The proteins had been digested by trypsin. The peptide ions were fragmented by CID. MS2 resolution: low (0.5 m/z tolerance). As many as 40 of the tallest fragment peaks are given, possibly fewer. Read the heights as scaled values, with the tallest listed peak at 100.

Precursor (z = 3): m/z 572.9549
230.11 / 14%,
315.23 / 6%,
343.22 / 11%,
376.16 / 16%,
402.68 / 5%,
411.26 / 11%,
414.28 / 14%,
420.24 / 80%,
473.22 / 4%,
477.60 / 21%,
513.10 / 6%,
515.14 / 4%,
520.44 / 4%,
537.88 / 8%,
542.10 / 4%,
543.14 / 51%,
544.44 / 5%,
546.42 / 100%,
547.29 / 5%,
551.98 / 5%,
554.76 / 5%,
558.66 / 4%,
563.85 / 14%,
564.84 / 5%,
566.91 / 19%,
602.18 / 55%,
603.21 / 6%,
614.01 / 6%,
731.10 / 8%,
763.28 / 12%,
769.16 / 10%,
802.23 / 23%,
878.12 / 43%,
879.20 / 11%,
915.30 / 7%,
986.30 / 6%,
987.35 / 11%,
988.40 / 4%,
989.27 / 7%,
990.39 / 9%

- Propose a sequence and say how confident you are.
  (+229.16)-GFSLEDPQTHSNR - 99%

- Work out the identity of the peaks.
  376.16 = y3, 411.26 = y7-H2O++, 420.24 = y7++, 477.60 = y8++ or y12+++, 513.10 = y4, 542.10 = y9++, 543.14 = b8-H2O++, 566.91 = precursor-H2O+++, 614.01 = y5, 763.28 = b5, 878.12 = b6, 879.20 = b6 M+1

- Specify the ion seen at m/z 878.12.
  The peak at m/z 878.12 is the ion b6, which here means the first 6 residues (GFSLED), charge 1+.

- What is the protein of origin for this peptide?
  Heat shock protein HSP 90-beta (Hsp90ab1, P11499), residues 667 to 679.

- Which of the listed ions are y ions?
  y3, y4, y5, y7 and y9.

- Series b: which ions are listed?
  b5 and b6.